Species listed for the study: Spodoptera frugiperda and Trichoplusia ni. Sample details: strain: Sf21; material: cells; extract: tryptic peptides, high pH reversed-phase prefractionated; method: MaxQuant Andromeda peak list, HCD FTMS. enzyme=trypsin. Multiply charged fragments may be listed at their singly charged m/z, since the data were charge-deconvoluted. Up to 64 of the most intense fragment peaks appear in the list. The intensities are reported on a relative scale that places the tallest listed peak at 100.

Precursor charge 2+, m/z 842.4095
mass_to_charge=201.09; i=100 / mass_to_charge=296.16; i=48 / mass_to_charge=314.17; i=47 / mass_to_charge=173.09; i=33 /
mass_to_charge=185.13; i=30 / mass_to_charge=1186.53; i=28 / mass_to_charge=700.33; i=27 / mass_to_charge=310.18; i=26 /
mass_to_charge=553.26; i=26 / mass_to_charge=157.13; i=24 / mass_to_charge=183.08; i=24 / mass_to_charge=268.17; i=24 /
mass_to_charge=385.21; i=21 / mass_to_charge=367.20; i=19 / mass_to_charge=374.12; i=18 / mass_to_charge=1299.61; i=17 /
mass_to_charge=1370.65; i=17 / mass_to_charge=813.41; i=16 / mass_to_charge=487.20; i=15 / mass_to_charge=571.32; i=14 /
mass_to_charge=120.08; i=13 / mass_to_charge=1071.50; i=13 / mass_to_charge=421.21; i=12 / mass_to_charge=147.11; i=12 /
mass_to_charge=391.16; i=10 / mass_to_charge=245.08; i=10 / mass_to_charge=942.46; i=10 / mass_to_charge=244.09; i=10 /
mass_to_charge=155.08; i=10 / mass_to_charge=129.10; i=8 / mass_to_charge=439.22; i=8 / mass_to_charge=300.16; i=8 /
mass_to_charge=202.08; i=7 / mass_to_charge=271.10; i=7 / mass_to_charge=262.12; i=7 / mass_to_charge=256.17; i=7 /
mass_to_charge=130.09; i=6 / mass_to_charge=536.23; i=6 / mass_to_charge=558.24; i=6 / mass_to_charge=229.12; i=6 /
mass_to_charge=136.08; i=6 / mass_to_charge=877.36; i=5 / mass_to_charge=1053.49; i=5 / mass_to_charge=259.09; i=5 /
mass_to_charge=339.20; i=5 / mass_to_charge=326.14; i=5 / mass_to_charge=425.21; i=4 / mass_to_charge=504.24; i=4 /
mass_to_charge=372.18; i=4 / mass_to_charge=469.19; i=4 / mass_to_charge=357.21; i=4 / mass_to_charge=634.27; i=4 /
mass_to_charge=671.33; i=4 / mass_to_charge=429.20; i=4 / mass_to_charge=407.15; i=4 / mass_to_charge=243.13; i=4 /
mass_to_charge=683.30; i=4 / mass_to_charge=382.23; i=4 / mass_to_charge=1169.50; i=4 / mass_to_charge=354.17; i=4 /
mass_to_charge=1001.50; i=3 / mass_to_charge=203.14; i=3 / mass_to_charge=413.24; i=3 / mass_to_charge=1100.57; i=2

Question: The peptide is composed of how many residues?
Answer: 14 amino acid residues.

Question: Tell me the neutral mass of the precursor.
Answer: 1682.804 Da, the result of (m/z minus 1.00728) times 2.

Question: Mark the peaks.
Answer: 120.08 (imm(F)) | 129.10 (y1-H2O+) | 130.09 (y1-NH3+) | 136.08 (imm(Y)) | 147.11 (y1+) | 157.13 (int AI-CO) | 173.09 (a2+) | 183.08 (b2-H2O+) | 185.13 (int AI) | 201.09 (b2+) | 229.12 (int LD) | 243.13 (int EL) | 244.09 (int NE) | 245.08 (int DE) | 256.17 (int AIA) | 259.09 (int EE) | 262.12 (int FN) | 296.16 (b3-H2O+) | 300.16 (int ALD) | 310.18 (y2+) | 314.17 (b3+) | 354.17 (int EEL-H2O) | 357.21 (a4+) | 367.20 (b4-H2O+) | 372.18 (int EEL) | 374.12 (int DEE) | 385.21 (b4+) | 391.16 (int FNE) | 407.15 (int NEY) | 413.24 (int IALD) | 421.21 (y3-H2O+) | 429.20 (int ALDE) | 439.22 (y3+) | 487.20 (int LDEE) | 504.24 (int ELFN) | 536.23 (y4-NH3+) | 553.26 (y4+) | 683.30 (y5-NH3+) | 700.33 (y5+) | 813.41 (y6+) | 942.46 (y7+) | 1053.49 (y8-H2O+) | 1071.50 (y8+) | 1169.50 (y9-NH3+) | 1186.53 (y9+) | 1299.61 (y10+) | 1370.65 (y11+)

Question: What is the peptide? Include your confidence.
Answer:
* EAIALDEELFNEYK, high, 99%

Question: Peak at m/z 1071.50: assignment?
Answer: Ion: y8+. m/z: 1071.50. Corresponds to the last 8 residues (EELFNEYK), charge 1+.